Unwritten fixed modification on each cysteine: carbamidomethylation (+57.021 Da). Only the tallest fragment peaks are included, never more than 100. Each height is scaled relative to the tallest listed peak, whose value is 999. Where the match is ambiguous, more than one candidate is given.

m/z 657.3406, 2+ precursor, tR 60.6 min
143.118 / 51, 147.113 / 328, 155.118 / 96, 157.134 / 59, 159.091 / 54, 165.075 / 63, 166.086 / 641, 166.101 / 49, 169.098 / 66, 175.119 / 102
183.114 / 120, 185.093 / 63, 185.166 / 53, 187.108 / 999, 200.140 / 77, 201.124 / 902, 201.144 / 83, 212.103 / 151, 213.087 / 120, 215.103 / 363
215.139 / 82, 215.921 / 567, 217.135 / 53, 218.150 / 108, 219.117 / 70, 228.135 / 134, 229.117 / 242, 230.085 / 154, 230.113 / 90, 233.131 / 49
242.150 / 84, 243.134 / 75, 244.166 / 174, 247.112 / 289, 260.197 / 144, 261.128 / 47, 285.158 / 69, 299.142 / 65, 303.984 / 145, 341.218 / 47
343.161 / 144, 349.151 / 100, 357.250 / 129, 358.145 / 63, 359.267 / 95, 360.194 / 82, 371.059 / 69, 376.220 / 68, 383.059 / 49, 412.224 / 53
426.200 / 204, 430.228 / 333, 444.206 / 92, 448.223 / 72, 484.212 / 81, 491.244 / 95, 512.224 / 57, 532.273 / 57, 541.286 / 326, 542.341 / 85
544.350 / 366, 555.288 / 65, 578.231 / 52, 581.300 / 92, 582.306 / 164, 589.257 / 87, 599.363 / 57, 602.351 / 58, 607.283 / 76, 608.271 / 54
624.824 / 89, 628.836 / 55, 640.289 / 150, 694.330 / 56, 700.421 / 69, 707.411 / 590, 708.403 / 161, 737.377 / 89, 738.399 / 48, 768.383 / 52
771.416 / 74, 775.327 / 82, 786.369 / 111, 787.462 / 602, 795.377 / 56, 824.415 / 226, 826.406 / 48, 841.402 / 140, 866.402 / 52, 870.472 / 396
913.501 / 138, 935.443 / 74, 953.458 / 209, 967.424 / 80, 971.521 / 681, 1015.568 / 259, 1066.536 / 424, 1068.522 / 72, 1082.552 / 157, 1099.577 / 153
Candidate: DVQTYYGQVLK
Match probability: 99%
Alternatives: none
PTMs: none
Chemical formula: C60H92N14O19
Precursor mass error: +0.3 ppm
Share of listed intensity explained: 34%
Bonds covered: 8 of 10
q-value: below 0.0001
Protein: Arsenite methyltransferase (AS3MT, A0A3Q1N140)
Protein positions: 12-22
Order not shown by the fragments: D1-V2, G7-Q8
Labelled peaks: 147.113 y1, 187.108 a2, 215.103 b2, 260.197 y2, 285.158 internal GQV, 341.218 internal QVL, 343.161 b3, 349.151 internal YGQ, 359.267 y3, 426.200 b4-H2O, 444.206 b4, 448.223 internal YGQV, 541.286 y9-H2O++, 544.350 y5, 589.257 b5-H2O, 707.411 y6, 870.472 y7, 971.521 y8, 1082.552 y9-NH3, 1099.577 y9

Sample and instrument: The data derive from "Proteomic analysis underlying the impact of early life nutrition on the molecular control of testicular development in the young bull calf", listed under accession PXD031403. Sample: Bos taurus. The sample: material: testes parenchyma. The proteins had been digested by trypsin. MS2 spectra: HCD, acquired on Q Exactive.